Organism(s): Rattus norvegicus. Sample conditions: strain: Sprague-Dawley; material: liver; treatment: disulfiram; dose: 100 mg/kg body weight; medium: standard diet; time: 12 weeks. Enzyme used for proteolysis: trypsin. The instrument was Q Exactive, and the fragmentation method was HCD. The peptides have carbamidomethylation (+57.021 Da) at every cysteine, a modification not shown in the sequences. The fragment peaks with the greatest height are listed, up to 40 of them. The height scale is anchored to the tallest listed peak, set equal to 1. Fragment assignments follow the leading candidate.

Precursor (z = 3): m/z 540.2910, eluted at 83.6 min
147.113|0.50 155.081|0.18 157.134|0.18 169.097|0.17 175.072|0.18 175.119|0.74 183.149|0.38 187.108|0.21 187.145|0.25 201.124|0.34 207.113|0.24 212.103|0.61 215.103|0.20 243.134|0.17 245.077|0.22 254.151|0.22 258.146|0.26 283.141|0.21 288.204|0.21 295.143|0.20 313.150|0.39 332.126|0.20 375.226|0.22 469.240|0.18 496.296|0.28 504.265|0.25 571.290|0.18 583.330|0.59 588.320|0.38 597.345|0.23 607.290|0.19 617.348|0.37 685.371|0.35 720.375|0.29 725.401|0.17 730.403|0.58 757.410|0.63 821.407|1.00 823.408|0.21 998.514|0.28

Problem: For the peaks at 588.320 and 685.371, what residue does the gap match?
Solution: The separation is 97.051, consistent with proline (P) at residue mass 97.053.

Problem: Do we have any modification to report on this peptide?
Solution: Yes. Mods: oxidation on M9.

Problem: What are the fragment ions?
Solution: 147.11: y1, 258.15: y2-H2O, 313.15: PNT internal, 375.23: y3, 504.27: y4, 571.29: b5-NH3, 588.32: b5, 617.35: y5, 685.37: b6, 757.41: y7-CH4SO, 821.41: y7

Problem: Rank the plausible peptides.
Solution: FKPNTPIGM[Oxidation]LEVEK (confidence 99%)

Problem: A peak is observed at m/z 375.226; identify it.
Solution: That's y3 at m/z 375.226, in other words the last 3 residues (VEK), charge 1+.